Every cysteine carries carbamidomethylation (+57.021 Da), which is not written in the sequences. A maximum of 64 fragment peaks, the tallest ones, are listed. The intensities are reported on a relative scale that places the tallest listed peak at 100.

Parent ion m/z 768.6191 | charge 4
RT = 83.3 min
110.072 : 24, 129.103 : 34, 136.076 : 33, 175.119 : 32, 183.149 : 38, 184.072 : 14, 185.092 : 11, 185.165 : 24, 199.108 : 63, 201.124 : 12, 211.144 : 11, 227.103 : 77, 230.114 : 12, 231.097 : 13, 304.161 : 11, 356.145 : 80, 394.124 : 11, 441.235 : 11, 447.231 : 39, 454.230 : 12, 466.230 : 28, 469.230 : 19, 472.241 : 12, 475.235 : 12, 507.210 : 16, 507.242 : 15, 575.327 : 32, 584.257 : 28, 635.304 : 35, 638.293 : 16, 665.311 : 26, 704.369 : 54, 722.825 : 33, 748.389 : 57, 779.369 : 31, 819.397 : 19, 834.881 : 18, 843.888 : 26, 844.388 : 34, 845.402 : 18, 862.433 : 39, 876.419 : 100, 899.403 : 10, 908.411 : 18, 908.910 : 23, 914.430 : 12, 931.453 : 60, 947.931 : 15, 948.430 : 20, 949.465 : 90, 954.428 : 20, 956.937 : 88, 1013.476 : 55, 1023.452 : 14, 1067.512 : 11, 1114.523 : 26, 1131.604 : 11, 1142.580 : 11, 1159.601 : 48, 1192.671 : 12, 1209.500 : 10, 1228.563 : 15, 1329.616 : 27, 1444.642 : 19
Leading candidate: KLDDYLNSPLPEEIDTNTHGDEKGSQR [0.99]
Modifications: none | Calculated monoisotopic mass: 3070.4480 Da | Mass error: -0.2 ppm | Bonds covered: 20 of 26 | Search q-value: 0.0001 | Taxon: Mus musculus | Neutral mass: 3070.447 Da | Order taken from the database: K1-D4, P9-L10, G24-Q26
Peak assignments:
110.072 : 24 [imm. H], 129.103 : 34 [unassigned], 136.076 : 33 [imm. Y], 175.119 : 32 [y1], 183.149 : 38 [int. PL-CO], 184.072 : 14 [unassigned], 185.092 : 11 [int. SP], 185.165 : 24 [unassigned], 199.108 : 63 [int. PE-CO], 201.124 : 12 [unassigned], 211.144 : 11 [int. PL], 227.103 : 77 [int. PE], 230.114 : 12 [unassigned], 231.097 : 13 [unassigned], 304.161 : 11 [unassigned], 356.145 : 80 [int. PEE], 394.124 : 11 [int. DDY], 441.235 : 11 [unassigned], 447.231 : 39 [y4], 454.230 : 12 [b4-H2O], 466.230 : 28 [b8-H2O²⁺], 469.230 : 19 [int. LPEE], 472.241 : 12 [b4], 475.235 : 12 [b8²⁺], 507.210 : 16 [int. LDDY], 507.242 : 15 [y9²⁺], 575.327 : 32 [y5], 584.257 : 28 [int. PEEID], 635.304 : 35 [b5], 638.293 : 16 [y17³⁺], 665.311 : 26 [y12²⁺], 704.369 : 54 [y6], 722.825 : 33 [y13²⁺], 748.389 : 57 [b6], 779.369 : 31 [y14²⁺], 819.397 : 19 [y7], 834.881 : 18 [y15-H2O²⁺], 843.888 : 26 [y15²⁺], 844.388 : 34 [y15²⁺ 13C], 845.402 : 18 [b7-NH3], 862.433 : 39 [b7], 876.419 : 100 [y8], 899.403 : 10 [y16-H2O²⁺], 908.411 : 18 [y16²⁺], 908.910 : 23 [y16²⁺ 13C], 914.430 : 12 [unassigned], 931.453 : 60 [b8-H2O], 947.931 : 15 [y17-H2O²⁺], 948.430 : 20 [y17-NH3²⁺], 949.465 : 90 [b8], 954.428 : 20 [unassigned], 956.937 : 88 [y17²⁺], 1013.476 : 55 [y9], 1023.452 : 14 [unassigned], 1067.512 : 11 [unassigned], 1114.523 : 26 [y10], 1131.604 : 11 [a10], 1142.580 : 11 [b10-NH3], 1159.601 : 48 [b10], 1192.671 : 12 [unassigned], 1209.500 : 10 [unassigned], 1228.563 : 15 [y11], 1329.616 : 27 [y12], 1444.642 : 19 [y13]

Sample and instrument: Sampled organism(s): Mus musculus. Proteomic comparison of isolated lung alveolar type 2 cells from postnatal day 21 mice. Mice carry the surfactant protein C I73T knock-in mutation, with or without AT2-specific Emc3 deletion, and are compared with controls. The aim is to see how Emc3 loss changes the proteome altered by the mutation. Enzymatic digestion was performed using trypsin. Measured on Q Exactive HF (HCD).